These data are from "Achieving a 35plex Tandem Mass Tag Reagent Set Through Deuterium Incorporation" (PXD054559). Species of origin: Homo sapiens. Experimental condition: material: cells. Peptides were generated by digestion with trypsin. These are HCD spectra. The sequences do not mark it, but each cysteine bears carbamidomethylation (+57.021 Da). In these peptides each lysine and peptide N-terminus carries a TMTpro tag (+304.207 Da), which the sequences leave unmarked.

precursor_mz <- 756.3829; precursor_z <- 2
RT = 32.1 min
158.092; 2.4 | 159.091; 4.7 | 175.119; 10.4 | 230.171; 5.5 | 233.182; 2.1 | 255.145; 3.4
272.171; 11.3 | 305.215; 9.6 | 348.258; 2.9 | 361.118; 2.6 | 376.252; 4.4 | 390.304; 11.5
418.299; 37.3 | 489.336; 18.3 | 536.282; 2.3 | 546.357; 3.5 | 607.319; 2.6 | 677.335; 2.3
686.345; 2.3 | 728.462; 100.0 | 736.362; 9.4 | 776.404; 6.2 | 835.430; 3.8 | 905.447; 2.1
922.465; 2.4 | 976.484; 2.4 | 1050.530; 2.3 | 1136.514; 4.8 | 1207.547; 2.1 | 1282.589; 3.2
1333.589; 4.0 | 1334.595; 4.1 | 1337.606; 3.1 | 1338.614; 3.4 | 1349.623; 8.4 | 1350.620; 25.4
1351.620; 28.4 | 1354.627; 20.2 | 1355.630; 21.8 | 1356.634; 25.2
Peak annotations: y1 175.119; y5 677.335; y6 776.404; y7 905.447; y8 976.484; y9 1136.514; b1 376.252; b2 536.282; b3 607.319; b4 736.362; b5 835.430; b6 922.465; b7 1050.530; y1-17 158.092; a1 348.258; Imm-W 159.091; cleaved tag 305.215
Suggested sequence: ACAEVSQWTR, probability 0.99
Formula: C58[13C]7H103N17[15N]2O20S
Error: -0.7 ppm
Cleavages seen: 8 of 9
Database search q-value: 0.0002
Protein: Glutathione S-transferase C-terminal domain-containing protein (GSTCD, Q8NEC7)